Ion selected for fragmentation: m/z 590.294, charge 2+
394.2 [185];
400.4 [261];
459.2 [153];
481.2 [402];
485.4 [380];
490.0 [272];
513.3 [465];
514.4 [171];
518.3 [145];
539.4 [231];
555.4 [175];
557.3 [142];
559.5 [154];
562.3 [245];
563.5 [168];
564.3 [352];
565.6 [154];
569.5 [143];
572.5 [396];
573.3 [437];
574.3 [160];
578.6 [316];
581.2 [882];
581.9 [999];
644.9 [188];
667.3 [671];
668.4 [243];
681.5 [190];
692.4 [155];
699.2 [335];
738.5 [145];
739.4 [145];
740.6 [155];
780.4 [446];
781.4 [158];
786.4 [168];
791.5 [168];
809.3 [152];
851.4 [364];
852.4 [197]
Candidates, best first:
- SGALALWSC[Carbamidomethyl]SK, probability 0.99
Elemental formula: C51H82N14O16S; Monoisotopic mass: 1178.5754 Da; Intensity explained: 40%; Bond coverage: 6 of 10; Observed mass: 1178.573 Da
Peak identities:
ion	m/z
y3+	394.2
y4+	481.2
b6+	513.3
b6+ isotope	514.4
y9++	518.3
precursor-H2O++	581.2
y5+	667.3
y5+ isotope	668.4
y6+	780.4
y6+ isotope	781.4
b8+	786.4
y7+	851.4
y7+ isotope	852.4

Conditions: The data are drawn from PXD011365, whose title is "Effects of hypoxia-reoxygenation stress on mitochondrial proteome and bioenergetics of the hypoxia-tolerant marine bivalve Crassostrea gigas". Sample origin: Magallana gigas. Recorded for this sample: material: gill mitochondria; extract: phosphoprotein-enriched mitochondrial proteins. The protein sample was treated with trypsin for digestion. MS2 resolution: low (0.5 m/z tolerance).